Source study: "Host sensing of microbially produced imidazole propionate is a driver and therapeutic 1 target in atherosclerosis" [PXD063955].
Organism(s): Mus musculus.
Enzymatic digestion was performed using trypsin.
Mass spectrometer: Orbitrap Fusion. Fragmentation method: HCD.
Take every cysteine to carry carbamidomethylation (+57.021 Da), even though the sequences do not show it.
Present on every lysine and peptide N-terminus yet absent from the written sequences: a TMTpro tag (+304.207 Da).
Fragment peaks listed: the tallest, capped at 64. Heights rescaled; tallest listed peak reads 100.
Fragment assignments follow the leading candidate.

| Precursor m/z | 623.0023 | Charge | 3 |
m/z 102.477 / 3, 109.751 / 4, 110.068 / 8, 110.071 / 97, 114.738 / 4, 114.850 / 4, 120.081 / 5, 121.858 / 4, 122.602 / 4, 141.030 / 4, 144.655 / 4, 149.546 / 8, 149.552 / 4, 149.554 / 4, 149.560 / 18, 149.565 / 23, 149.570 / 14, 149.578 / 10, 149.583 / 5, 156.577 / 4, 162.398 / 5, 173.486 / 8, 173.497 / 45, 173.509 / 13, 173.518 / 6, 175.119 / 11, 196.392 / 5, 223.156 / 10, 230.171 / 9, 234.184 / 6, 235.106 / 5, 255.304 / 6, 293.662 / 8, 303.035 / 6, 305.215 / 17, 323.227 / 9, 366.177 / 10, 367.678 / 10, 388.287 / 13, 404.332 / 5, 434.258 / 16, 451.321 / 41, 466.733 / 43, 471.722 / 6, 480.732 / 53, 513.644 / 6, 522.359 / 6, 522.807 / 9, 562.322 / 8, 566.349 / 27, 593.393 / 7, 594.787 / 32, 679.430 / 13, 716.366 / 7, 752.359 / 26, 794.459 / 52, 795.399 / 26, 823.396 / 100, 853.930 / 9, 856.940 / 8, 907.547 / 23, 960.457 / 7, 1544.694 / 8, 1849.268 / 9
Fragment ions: {"y1 +K": 451.32, "y2 +D": 566.35, "y3 +I": 679.43, "y4 +D": 794.46, "y5 +I": 907.55, "y6^2 +H": 522.81, "b1 +E": 434.26, "b4 +CTG": 752.36, "b5 +A": 823.40, "b6 +H": 960.46, "b6^2": 480.73, "b8^2 +ID": 594.79, "b6-H2O^2": 471.72, "a5": 795.40, "internal HID": 366.18, "H immonium": 110.07, "cleaved tag": 305.22}
Suggested sequence: ECTGAHIDIDK (confident)
Formula: C67[13C]14H133N17[15N]4O26S; Calculated monoisotopic mass: 1865.9802 Da; Precursor mass error: +2.6 ppm; Explained intensity: 57%; Bonds covered: 8 of 10; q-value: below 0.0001; Protein match: Ankyrin repeat domain-containing protein 17 (Ankrd17, Q99NH0); Residues: 1749-1759; Species: Mus musculus; Order taken from the database: C2-G4